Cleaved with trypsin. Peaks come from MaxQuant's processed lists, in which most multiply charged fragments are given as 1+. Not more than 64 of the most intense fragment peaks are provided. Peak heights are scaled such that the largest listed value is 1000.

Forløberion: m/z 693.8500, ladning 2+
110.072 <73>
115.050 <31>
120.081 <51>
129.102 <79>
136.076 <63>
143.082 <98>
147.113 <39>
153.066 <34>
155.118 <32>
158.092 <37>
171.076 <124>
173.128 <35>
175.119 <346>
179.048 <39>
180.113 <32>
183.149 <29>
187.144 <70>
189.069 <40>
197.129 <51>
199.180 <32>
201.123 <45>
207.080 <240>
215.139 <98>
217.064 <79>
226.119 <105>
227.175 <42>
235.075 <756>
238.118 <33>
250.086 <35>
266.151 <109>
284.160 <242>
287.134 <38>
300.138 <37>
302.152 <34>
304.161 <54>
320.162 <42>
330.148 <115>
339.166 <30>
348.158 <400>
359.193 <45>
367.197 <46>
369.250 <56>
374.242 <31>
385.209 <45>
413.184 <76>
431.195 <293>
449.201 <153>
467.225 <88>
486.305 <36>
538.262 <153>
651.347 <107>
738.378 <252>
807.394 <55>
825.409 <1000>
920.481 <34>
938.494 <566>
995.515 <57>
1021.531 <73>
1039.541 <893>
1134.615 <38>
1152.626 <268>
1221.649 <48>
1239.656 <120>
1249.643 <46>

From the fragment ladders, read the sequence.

The 2+ precursor at m/z 693.8500 corresponds to a neutral mass of 1385.685 Da.

From the C-terminus, the y series, with water plus one proton (19.018) as its origin:
y1 175.119: +156.101 = R
y2 304.161: +129.042 = E
y3 467.225: +163.064 = Y
y4 538.262: +71.037 = A
y5 651.347: +113.085 = L/I
y6 738.378: +87.031 = S
y7 825.409: +87.031 = S
y8 938.494: +113.085 = L/I
y9 1039.541: +101.047 = T
y10 1152.626: +113.085 = L/I
y11 1239.656: +87.030 = S
What remains between the final y ion and the whole peptide (MH+)? 147.04 = M(+15.99)

Series: b; read from: N-terminus; start: a proton (1.007):
b2 235.075: +234.068 = a gap consistent with M(+15.99) + S
b3 348.158: +113.083 = L/I
b4 449.201: +101.043 = T
b? 920.481: +471.280 = residues left unassigned
Last b ion to MH+ minus water: 448.20 = residues left unassigned

The peptide comes out as M[+15.9949]SLTISSLAYER, calculated mass 1385.686 Da. These steps cannot tell L from I.

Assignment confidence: 99%
What each peak is: 136.076 (imm(Y)), 158.092 (y1-NH3), 171.076 (b2-CH4SO), 173.128 (internal-SL-CO), 175.119 (y1), 187.144 (internal-LT-CO), 197.129 (internal-LT-H2O), 201.123 (internal-SL), 207.080 (a2), 215.139 (internal-LT), 217.064 (b2-H2O), 235.075 (b2), 284.160 (b3-CH4SO), 287.134 (y2-NH3), 304.161 (y2), 320.162 (a3), 330.148 (b3-H2O), 348.158 (b3), 359.193 (internal-SSLA), 385.209 (b4-CH4SO), 431.195 (b4-H2O), 449.201 (b4), 467.225 (y3), 538.262 (y4), 651.347 (y5), 738.378 (y6), 807.394 (y7-H2O), 825.409 (y7), 920.481 (b9), 938.494 (y8), 1021.531 (y9-H2O), 1039.541 (y9), 1134.615 (y10-H2O), 1152.626 (y10), 1221.649 (y11-H2O), 1239.656 (y11)